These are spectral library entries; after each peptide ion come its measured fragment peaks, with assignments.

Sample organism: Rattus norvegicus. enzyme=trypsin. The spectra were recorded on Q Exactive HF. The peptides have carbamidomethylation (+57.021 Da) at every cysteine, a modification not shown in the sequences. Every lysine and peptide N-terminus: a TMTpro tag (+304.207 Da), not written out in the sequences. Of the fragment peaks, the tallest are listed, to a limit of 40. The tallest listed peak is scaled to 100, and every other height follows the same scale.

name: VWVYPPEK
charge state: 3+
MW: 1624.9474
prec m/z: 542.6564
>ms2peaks
110.071 = 4
119.049 = 3
120.081 = 3
136.076 = 66 "immonium Y"
159.092 = 3 "immonium W"
195.113 = 2 "PP internal"
199.108 = 4 "PE-CO internal"
227.103 = 3 "PE internal"
230.170 = 5
233.128 = 2
233.180 = 2
305.215 = 10 "cleaved tag"
342.166 = 3
376.288 = 10 "a1+"
388.289 = 4
404.283 = 43 "b1+"
418.298 = 4
451.320 = 29 "y1+"
461.305 = 2
505.330 = 3
546.372 = 3
560.373 = 5
562.369 = 7 "a2+"
566.346 = 3
580.363 = 23 "y2+"
590.362 = 68 "b2+"
604.399 = 6
614.333 = 4
617.343 = 3
619.347 = 4
659.404 = 2 "y3-H2O+"
661.436 = 14 "a3+"
677.416 = 100 "y3+"
689.431 = 75 "b3+"
694.406 = 3
718.487 = 2
774.468 = 75 "y4+"
801.523 = 2
824.499 = 7 "a4+"
852.494 = 20 "b4+"
Conf.: 0.99

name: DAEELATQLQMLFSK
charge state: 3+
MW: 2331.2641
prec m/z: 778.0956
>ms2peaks
120.081 = 7 "immonium F"
230.113 = 14 "TQ internal"
230.170 = 4
242.150 = 8 "QL internal"
260.106 = 3 "QM internal"
268.166 = 5
283.140 = 3 "ATQ-H2O internal"
301.151 = 3 "ATQ internal"
305.214 = 4 "cleaved tag"
343.197 = 3 "TQL internal"
370.208 = 4 "QLQ internal"
373.190 = 5 "LQM internal"
420.241 = 5 "b1+"
451.320 = 31 "y1+"
491.279 = 4 "b2+"
517.278 = 7
538.352 = 54 "y2+"
685.420 = 67 "y3+"
721.369 = 3 "a4+"
749.363 = 100 "b4+"
798.504 = 34 "y4+"
834.453 = 5 "a5+"
862.447 = 81 "b5+"
915.474 = 3 "b6-H2O+"
929.545 = 21 "y5+"
933.484 = 86 "b6+"
1016.522 = 46 "b7-H2O+"
1034.532 = 42 "b7+"
1040.579 = 5 "y6-NH3+"
1051.559 = 4
1057.603 = 10 "y6+"
1144.580 = 26 "b8-H2O+"
1162.590 = 21 "b8+"
1170.688 = 4 "y7+"
1239.634 = 12
1257.665 = 6 "b9-H2O+"
1275.676 = 26 "b9+"
1385.721 = 4 "b10-H2O+"
1403.733 = 3 "b10+"
1534.774 = 13 "b11+"
Conf.: 0.99

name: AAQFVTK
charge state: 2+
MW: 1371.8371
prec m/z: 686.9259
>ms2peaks
110.071 = 3
230.170 = 12
232.177 = 2
233.180 = 5
305.214 = 8 "cleaved tag"
323.225 = 2
348.257 = 6 "a1+"
376.251 = 19 "b1+"
388.288 = 3
447.288 = 13 "b2+"
451.320 = 16 "y1+"
547.352 = 3 "a3+"
552.367 = 22 "y2+"
575.347 = 21 "b3+"
638.369 = 2
651.436 = 12 "y3+"
677.921 = 2 "prec-H2O++"
678.414 = 2 "prec-NH3++"
694.421 = 6 "a4+"
722.416 = 23 "b4+"
793.489 = 3 "a5+"
798.504 = 14 "y4+"
821.483 = 22 "b5+"
842.481 = 2
909.538 = 3 "y5-NH3+"
922.532 = 11 "b6+"
926.563 = 7 "y5+"
940.542 = 2
997.600 = 13 "y6+"
1068.638 = 6
1140.672 = 4
1143.682 = 7
1194.689 = 4
1197.698 = 6
1200.703 = 3
1211.706 = 54
1216.722 = 100
1241.705 = 2
1244.716 = 2
1372.844 = 90 "prec+"
Conf.: 0.99